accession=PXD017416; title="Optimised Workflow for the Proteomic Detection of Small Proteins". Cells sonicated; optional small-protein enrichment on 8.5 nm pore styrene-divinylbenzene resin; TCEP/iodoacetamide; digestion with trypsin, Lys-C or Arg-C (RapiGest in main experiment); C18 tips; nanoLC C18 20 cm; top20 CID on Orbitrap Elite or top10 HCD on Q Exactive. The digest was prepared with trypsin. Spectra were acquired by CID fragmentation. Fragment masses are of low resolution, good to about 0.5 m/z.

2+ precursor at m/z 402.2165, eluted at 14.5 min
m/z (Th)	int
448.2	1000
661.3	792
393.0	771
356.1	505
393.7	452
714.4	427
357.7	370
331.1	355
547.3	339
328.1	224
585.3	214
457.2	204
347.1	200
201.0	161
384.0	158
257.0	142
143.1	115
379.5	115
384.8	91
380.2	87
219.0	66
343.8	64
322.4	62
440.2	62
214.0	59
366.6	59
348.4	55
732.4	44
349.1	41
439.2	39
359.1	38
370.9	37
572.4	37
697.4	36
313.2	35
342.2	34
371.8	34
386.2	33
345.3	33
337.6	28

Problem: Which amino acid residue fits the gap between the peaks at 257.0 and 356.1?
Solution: A residue mass of 99.1, that of valine (V), matches the observed gap of 99.1.

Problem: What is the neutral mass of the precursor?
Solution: By the relation M = (m/z − 1.00728) × 2, M is 802.418 Da.

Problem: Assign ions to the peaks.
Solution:
219.0 y2
347.1 y3
448.2 y4
547.3 y5
661.3 y6
331.1 y6++
732.4 y7
366.6 y7++
143.1 b2
257.0 b3
356.1 b4
457.2 b5
585.3 b6
714.4 b7
201.0 y2-H2O
439.2 b5-H2O
440.2 b5-NH3
697.4 b7-NH3
328.1 a4
357.7 b7++ or y7-H2O++
393.0 precursor-H2O++

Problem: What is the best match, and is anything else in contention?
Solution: AANVTKEA
Reliability: 0.99